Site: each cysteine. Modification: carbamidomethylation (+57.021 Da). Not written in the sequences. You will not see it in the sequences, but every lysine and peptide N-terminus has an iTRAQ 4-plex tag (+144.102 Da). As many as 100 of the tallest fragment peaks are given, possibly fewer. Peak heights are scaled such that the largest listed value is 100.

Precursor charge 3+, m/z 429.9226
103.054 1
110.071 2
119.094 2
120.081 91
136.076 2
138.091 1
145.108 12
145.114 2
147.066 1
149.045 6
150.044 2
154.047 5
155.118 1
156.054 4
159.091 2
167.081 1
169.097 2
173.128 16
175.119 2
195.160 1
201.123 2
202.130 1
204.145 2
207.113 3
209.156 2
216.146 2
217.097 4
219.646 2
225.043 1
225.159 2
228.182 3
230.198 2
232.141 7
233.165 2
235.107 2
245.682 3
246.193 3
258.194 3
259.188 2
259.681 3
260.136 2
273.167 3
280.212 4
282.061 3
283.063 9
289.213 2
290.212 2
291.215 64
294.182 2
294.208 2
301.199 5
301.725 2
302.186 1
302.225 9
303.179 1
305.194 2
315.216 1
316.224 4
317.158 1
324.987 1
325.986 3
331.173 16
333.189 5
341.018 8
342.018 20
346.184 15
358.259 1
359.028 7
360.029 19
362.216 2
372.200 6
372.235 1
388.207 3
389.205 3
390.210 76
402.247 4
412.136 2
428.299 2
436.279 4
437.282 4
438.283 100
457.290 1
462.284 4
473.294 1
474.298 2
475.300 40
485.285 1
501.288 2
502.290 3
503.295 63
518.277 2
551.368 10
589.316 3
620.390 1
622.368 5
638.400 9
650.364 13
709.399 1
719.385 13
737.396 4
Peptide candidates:
* STGIFSIFK (confidence 99%)
Explained intensity: 69%
Bond coverage: 8 of 8
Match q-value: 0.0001
Protein match: Maestro heat-like repeat-containing protein family member 1 (Mroh1, E0CZ22)
Species: Mus musculus
Observed mass: 1286.746 Da
Stretches of unproven order: none
Peak labels:
291.215,y1
438.283,y2
219.646,y2++
551.368,y3
638.400,y4
232.141,b1
333.189,b2
390.210,b3
503.295,b4
650.364,b5
737.396,b6
620.390,y4-H2O
372.200,b3-H2O
485.285,b4-H2O
719.385,b6-H2O
204.145,a1
305.194,a2
362.216,a3
475.300,a4
622.368,a5
709.399,a6
173.128,int. SI-CO
201.123,int. SI
207.113,int. FS-CO
217.097,int. FS-H2O
235.107,int. FS
120.081,imm F
145.108,tag ion

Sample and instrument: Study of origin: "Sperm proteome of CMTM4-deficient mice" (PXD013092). Organism(s): Mus musculus. The sample: material: sperm; itraq mix: Cmtm4 knockout and wild type. Digest: trypsin. The instrument used was Q Exactive.